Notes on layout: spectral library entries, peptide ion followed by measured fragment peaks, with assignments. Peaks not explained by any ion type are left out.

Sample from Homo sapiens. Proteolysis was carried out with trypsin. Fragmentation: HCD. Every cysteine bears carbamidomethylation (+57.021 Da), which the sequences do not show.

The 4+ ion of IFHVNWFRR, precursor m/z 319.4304
110.072|6 (imm(H))
120.082|15 (imm(F))
159.093|1 (imm(W))
175.120|5 (y1)
209.141|1 (int HV-CO)
237.136|1 (int HV)
257.141|6 (int FH-CO)
285.136|21 (int FH)
314.195|1 (y2-NH3)
332.690|3 (y4 2+)
338.853|58 (y7 3+)
381.197|2 (y5-NH3 2+)
384.204|1 (int FHV)
387.876|100 (y8 3+)
389.711|13 (y5 2+)
398.221|2 (b3)
430.737|1 (y6-NH3 2+)
439.246|64 (y6 2+)
461.265|2 (y3-NH3)
499.263|2 (y7-NH3 2+)
507.776|25 (y7 2+)
761.391|1 (y5-NH3)
Probability correct: 0.99

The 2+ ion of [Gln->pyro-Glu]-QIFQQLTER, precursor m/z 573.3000
120.080|99 (imm(F))
158.092|4 (y1-NH3)
175.119|44 (y1)
197.128|28 (a2)
215.139|4 (int LT)
225.124|5 (b2)
231.097|3 (int TE)
257.124|7 (int QQ)
276.133|40 (int FQ)
286.151|4 (y2-H2O)
287.135|5 (y2-NH3)
304.161|24 (y2)
314.674|5 (y5-H2O 2+)
372.191|19 (b3)
378.702|31 (y6-H2O 2+)
387.198|7 (y3-H2O)
388.182|9 (y3-NH3)
389.218|8 (int IFQ)
404.191|7 (int FQQ)
405.208|62 (y3)
500.250|6 (b4)
500.285|6 (y4-H2O)
501.267|4 (y4-NH3)
517.277|3 (int IFQQ)
518.292|76 (y4)
628.343|14 (y5-H2O)
629.323|22 (y5-NH3)
646.350|100 (y5)
741.393|4 (b6)
756.397|10 (y6-H2O)
757.381|57 (y6-NH3)
774.408|53 (y6)
904.458|4 (y7-NH3)
921.477|13 (y7)
Probability correct: 0.99

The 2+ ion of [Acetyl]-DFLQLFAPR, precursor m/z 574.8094
101.071|3 (imm(Q))
120.081|21 (imm(F))
130.050|3 (a1)
175.119|7 (y1)
242.151|9 (int LQ)
255.145|7 (y2-NH3)
272.172|11 (y2)
277.118|90 (a2)
287.103|14 (b2-H2O)
305.113|71 (b2)
326.185|4 (y3-NH3)
343.209|24 (y3)
389.217|2 (int FLQ)
390.204|7 (a3)
400.182|3 (b3-H2O)
418.198|15 (b3)
490.277|55 (y4)
528.243|3 (b4-H2O)
546.252|9 (b4)
603.361|63 (y5)
659.338|10 (b5)
714.394|13 (y6-NH3)
731.420|100 (y6)
827.472|5 (y7-NH3)
844.504|46 (y7)
Probability correct: 0.99